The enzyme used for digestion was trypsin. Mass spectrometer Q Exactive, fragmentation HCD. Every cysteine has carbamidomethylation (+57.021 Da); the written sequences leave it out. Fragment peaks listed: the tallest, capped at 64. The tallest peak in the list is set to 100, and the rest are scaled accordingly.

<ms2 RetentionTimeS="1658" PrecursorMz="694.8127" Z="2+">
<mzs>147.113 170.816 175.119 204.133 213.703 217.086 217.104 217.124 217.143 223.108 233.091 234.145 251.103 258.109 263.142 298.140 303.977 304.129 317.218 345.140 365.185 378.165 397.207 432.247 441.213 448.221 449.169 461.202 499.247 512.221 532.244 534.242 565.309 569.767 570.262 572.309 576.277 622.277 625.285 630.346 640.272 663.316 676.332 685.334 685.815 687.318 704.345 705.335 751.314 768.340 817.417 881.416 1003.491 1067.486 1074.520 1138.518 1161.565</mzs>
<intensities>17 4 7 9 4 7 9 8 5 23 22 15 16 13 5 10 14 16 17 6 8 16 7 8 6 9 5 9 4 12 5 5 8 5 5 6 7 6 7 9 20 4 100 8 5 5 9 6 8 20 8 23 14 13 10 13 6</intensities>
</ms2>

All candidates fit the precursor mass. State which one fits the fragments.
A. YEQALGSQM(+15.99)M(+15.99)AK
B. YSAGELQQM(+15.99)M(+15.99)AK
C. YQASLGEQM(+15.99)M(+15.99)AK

B.

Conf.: 0.99
Annotation:
a2: 223.11
y7: 881.42
b2-H2O: 233.09
y6: 768.34
y5: 640.27
y1: 147.11
b2: 251.10
b3-H2O: 304.13
y9-CH4SO: 1003.49
y10: 1138.52
y9: 1067.49
int AGE: 258.11
y4: 512.22
y10-CH4SO: 1074.52
y6-CH4SO: 704.35
y4-CH4SO: 448.22
y3: 365.19
y6-NH3: 751.31
y5-CH4SO: 576.28
int SAGE: 345.14
y7++: 441.21
y9++: 534.24
p-H2O++: 685.82
y10++: 569.77